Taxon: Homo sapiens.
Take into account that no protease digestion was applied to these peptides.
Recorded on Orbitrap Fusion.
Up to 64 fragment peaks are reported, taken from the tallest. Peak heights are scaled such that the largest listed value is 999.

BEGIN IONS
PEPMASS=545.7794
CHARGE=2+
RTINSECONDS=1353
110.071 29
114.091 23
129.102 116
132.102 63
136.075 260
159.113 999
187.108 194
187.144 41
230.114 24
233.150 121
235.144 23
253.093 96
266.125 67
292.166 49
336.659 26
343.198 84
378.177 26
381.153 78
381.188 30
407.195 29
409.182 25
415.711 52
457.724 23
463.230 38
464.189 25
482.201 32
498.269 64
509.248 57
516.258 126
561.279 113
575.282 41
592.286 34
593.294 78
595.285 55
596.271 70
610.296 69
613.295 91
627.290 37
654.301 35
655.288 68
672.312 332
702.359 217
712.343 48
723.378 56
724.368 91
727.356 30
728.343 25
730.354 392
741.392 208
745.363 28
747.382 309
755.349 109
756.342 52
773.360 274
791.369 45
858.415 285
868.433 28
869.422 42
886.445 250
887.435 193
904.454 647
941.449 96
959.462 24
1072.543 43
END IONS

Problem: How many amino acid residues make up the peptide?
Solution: 9 amino acid residues.

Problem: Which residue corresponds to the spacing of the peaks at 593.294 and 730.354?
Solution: The gap comes to 137.060. The residue that fits is histidine (H), residue mass 137.059.

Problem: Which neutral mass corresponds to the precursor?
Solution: Take the m/z, subtract 1.00728, multiply what remains by 2, and you get 1089.544 Da.

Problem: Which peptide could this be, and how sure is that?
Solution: SVYKDHQTI (99%)

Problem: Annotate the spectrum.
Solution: 110.07 [imm. H] | 114.09 [y1-H2O] | 132.10 [y1] | 136.08 [imm. Y] | 159.11 [a2] | 187.11 [b2] | 230.11 [QT internal] | 233.15 [y2] | 253.09 [DH internal] | 266.13 [HQ internal] | 292.17 [YK internal] | 343.20 [y3-H2O] | 381.15 [DHQ internal] | 381.19 [KDH internal] | 407.20 [YKD internal] | 482.20 [DHQT internal] | 498.27 [y4] | 509.25 [KDHQ internal] | 575.28 [b5-H2O] | 593.29 [b5] | 595.29 [y5-H2O] | 596.27 [y5-NH3] | 613.30 [y5] | 702.36 [a6] | 712.34 [b6-H2O] | 723.38 [y6-H2O] | 724.37 [y6-NH3] | 730.35 [b6] | 741.39 [y6] | 858.42 [b7] | 886.45 [y7-H2O] | 887.44 [y7-NH3] | 904.45 [y7] | 941.45 [b8-H2O] | 959.46 [b8]

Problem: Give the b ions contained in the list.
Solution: b2, b5, b6, b7 and b8.